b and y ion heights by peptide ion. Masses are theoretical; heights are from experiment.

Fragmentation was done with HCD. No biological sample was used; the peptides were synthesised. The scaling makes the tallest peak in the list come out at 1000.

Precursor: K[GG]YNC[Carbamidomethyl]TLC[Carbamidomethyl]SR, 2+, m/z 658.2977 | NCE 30
175.1190 [50][y1] 262.1510 [90][y2] 406.2085 [140][b2] 422.1816 [200][y3] 520.2514 [110][b3] 535.2657 [130][y4] 636.3134 [200][y5] 680.2820 [30][b4]
781.3298 [10][b5] 796.3440 [320][y6] 894.4138 [30][b6] 910.3870 [1000][y7] 1054.4445 [20][b7] 1073.4503 [360][y8]

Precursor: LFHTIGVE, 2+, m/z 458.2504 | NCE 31
148.0604 [1000][y1] 247.1288 [70][y2] 398.2187 [230][b3] 499.2664 [190][b4] 612.3504 [30][b5] 655.3409 [60][y6] 669.3719 [370][b6] 768.4403 [60][b7]

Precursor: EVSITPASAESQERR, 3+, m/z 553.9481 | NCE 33
175.1190 [60][y1] 229.1183 [60][b2] 316.1503 [20][b3] 331.2201 [70][y2] 338.1803 [20][y5(2+)] 481.7361 [50][y8(2+)] 517.2547 [70][y9(2+)] 565.7811 [1000][y10(2+)]
616.3049 [680][y11(2+)] 672.8469 [150][y12(2+)] 675.3533 [20][y5] 716.3630 [820][y13(2+)] 765.8972 [20][y14(2+)] 1130.5549 [10][y10]

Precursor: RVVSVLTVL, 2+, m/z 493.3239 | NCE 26
132.1019 [424][y1] 231.1703 [263][y2] 327.7185 [51][b6(2+)] 332.2180 [40][y3] 355.2452 [51][b3] 378.2423 [222][b7(2+)] 442.2773 [30][b4] 541.3456 [212][b5]
654.4297 [475][b6] 755.4774 [1000][b7] 854.5458 [384][b8]

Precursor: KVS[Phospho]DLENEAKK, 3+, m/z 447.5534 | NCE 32
147.1128 [400][y1] 173.6261 [46][y3(2+)] 198.0882 [15][b3(2+)] 228.1707 [323][b2] 275.2078 [385][y2] 295.1689 [154][y5(2+)] 346.2449 [631][y3] 359.6901 [46][y6(2+)]
416.2322 [108][y7(2+)] 473.7456 [15][y8(2+)] 475.2875 [492][y4] 510.1960 [877][b4] 589.3304 [1000][y5] 606.7791 [46][y10(2+)] 623.2800 [369][b5] 718.3730 [292][y6]
752.3226 [139][b6] 831.4570 [15][y7] 866.3655 [62][b7]

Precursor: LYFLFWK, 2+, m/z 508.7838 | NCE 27
147.1128 [30][y1] 277.1547 [240][b2] 333.1921 [140][y2] 370.7101 [10][y5(2+)] 424.2231 [50][b3] 452.2418 [10][y6(2+)] 480.2605 [140][y3] 593.3446 [150][y4]
740.4130 [1000][y5] 903.4763 [290][y6]

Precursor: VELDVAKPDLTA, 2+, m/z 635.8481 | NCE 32
191.1026 [180][y2] 229.1183 [1000][b2] 304.1867 [10][y3] 342.2024 [60][b3] 457.2293 [160][b4] 516.2664 [270][y5] 556.2977 [40][b5] 627.3348 [40][b6]
644.3614 [160][y6] 715.3985 [230][y7] 814.4669 [140][y8] 852.4825 [80][b8] 929.4938 [190][y9] 967.5095 [20][b9] 1042.5779 [230][y10] 1080.5935 [40][b10]
1171.6205 [20][y11]

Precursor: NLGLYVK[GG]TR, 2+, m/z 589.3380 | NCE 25
175.1190 [30][y1] 228.1343 [410][b2] 276.1666 [60][y2] 285.1557 [340][b3] 390.7218 [40][y5(2+)] 398.2398 [160][b4] 447.2638 [30][y6(2+)] 475.7745 [90][y7(2+)]
502.2822 [110][b8(2+)] 518.3045 [180][y3] 532.3166 [110][y8(2+)] 561.3031 [50][b5] 617.3729 [300][y4] 660.3715 [30][b6] 780.4363 [690][y5] 893.5203 [160][y6]
902.5094 [20][b7] 950.5418 [1000][y7] 1003.5571 [10][b8]

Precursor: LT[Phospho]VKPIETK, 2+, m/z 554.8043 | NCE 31
147.1128 [110][y1] 248.1605 [460][y2] 294.1736 [10][y5(2+)] 295.1053 [30][b2] 358.2211 [80][y6(2+)] 377.2031 [60][y3] 407.7553 [40][y7(2+)] 490.2871 [20][y4]
587.3399 [1000][y5] 715.4349 [270][y6] 814.5033 [140][y7] 861.4481 [10][b7]

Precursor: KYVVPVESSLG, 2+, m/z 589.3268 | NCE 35
189.1234 [310][y2] 276.1554 [40][y3] 292.1656 [50][b2] 294.1812 [200][b5(2+)] 343.7154 [50][b6(2+)] 391.2340 [190][b3] 408.2367 [50][b7(2+)] 490.3024 [1000][b4]
492.2300 [20][y5] 587.3552 [180][b5] 686.4236 [550][b6] 688.3512 [170][y7] 815.4662 [200][b7] 902.4982 [80][b8] 989.5302 [260][b9]

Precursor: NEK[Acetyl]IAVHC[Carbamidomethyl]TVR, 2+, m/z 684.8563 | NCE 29
175.1190 [90][y1] 244.0928 [80][b2] 375.2350 [30][y3] 414.1983 [830][b3] 421.7187 [30][y7(2+)] 478.2607 [30][y8(2+)] 527.2824 [210][b4] 535.2657 [220][y4]
563.3135 [420][y9(2+)] 598.3195 [140][b5] 627.8348 [150][y10(2+)] 672.3246 [550][y5] 771.3930 [300][y6] 834.4468 [40][b7] 842.4301 [1000][y7] 955.5142 [620][y8]
1125.6198 [200][y9]

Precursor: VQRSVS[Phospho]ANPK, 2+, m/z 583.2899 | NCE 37
147.1128 [140][y1] 228.1343 [50][b2] 244.1656 [1000][y2] 358.2085 [40][y3] 384.2354 [60][b3] 429.2456 [40][y4] 471.2674 [40][b4] 570.3358 [50][b5]
922.4142 [70][b8]

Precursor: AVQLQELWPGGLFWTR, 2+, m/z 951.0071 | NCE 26
171.1128 [20][b2] 175.1190 [10][y1] 276.1666 [30][y2] 299.1714 [170][b3] 412.2554 [60][b4] 462.2459 [30][y3] 540.3140 [30][b5] 609.3143 [40][y4]
669.3566 [110][b6] 779.4199 [20][y6] 782.4407 [140][b7] 836.4413 [40][y7] 933.4941 [1000][y8] 968.5200 [130][b8] 1065.5728 [10][b9] 1119.5735 [350][y9]
1232.6575 [120][y10] 1361.7001 [110][y11] 1489.7587 [50][y12] 1602.8428 [30][y13]